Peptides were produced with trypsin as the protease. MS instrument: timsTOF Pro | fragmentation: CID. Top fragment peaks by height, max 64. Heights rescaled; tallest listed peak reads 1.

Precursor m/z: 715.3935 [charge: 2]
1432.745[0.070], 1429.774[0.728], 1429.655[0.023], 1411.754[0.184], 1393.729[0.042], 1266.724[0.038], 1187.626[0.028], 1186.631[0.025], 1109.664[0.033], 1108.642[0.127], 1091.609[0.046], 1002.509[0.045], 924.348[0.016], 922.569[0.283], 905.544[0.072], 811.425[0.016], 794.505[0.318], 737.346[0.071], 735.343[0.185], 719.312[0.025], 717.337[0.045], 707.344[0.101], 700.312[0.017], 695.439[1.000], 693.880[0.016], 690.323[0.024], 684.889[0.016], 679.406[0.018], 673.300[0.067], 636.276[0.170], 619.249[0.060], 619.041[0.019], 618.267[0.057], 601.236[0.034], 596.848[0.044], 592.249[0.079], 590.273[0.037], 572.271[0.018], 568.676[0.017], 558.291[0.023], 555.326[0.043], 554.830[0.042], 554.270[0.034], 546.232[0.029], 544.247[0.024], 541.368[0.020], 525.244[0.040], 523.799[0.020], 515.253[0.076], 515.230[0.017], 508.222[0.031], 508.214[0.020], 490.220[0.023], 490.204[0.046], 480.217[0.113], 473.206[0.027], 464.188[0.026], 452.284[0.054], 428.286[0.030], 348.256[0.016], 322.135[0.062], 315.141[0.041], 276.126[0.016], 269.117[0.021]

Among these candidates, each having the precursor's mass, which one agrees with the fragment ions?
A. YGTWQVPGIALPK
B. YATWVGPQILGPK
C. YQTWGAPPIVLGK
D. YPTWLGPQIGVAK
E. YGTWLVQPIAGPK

(A)

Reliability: 0.99
Fragment matches: 322.135 is b3, 428.286 is y4, 452.284 is internal PGIAL, 490.204 is b4-H2O, 508.222 is b4, 541.368 is y5, 554.830 is y10^2+, 555.326 is y10^2+ isotope, 596.848 is y11-NH3^2+, 618.267 is b5-H2O, 619.249 is b5-NH3, 636.276 is b5, 695.439 is y7, 707.344 is a6, 717.337 is b6-H2O, 735.343 is b6, 794.505 is y8, 905.544 is y9-NH3, 922.569 is y9, 1002.509 is b9, 1091.609 is y10-NH3, 1108.642 is y10, 1186.631 is b11, 1187.626 is b11 isotope, 1266.724 is y12, 1429.774 is p